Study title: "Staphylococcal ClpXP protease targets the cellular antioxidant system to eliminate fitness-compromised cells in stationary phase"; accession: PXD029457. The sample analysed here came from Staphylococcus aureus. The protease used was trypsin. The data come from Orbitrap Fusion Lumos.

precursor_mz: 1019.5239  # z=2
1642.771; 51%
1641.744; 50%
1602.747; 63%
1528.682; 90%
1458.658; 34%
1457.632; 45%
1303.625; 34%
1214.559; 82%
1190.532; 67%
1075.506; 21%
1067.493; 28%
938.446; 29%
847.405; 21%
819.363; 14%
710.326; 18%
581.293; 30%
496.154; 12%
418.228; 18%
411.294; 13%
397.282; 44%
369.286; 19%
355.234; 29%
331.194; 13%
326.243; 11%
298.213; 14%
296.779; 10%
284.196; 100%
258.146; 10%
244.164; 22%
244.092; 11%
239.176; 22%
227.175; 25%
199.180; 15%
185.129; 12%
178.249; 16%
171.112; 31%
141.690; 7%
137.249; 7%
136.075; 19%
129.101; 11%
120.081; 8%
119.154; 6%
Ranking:
#1 VAIILANEFEDIEYSSPK 99%
PTMs: none; Elemental formula: C93H144N20O31; Theoretical neutral mass: 2037.0306 Da; Mass error: +1.3 ppm; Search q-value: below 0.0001; Source protein: Uncharacterized protein SAV1875 (SAV1875, P0A0K0); Organism: Staphylococcus aureus; Precursor neutral mass: 2037.033 Da; Residues the ladder does not order: V1-A2, N7-E8, D11-I12, P17-K18
Explained peaks:
1642.771; 51% "?"
1641.744; 50% "y14"
1602.747; 63% "?"
1528.682; 90% "y13"
1458.658; 34% "?"
1457.632; 45% "y12"
1303.625; 34% "?"
1214.559; 82% "y10"
1190.532; 67% "?"
1075.506; 21% "?"
1067.493; 28% "y9"
938.446; 29% "y8"
847.405; 21% "?"
819.363; 14% "?"
710.326; 18% "y6"
581.293; 30% "y5"
496.154; 12% "?"
418.228; 18% "y4"
411.294; 13% "internal-AIIL"
397.282; 44% "b4"
369.286; 19% "a4"
355.234; 29% "?"
331.194; 13% "y3"
326.243; 11% "?"
298.213; 14% "internal-AII"
296.779; 10% "?"
284.196; 100% "b3"
258.146; 10% "?"
244.164; 22% "y2"
244.092; 11% "internal-NE"
239.176; 22% "?"
227.175; 25% "internal-II"
199.180; 15% "internal-II-CO"
185.129; 12% "internal-AI"
178.249; 16% "?"
171.112; 31% "b2"
141.690; 7% "?"
137.249; 7% "?"
136.075; 19% "immonium Y"
129.101; 11% "y1-H2O"
120.081; 8% "immonium F"
119.154; 6% "?"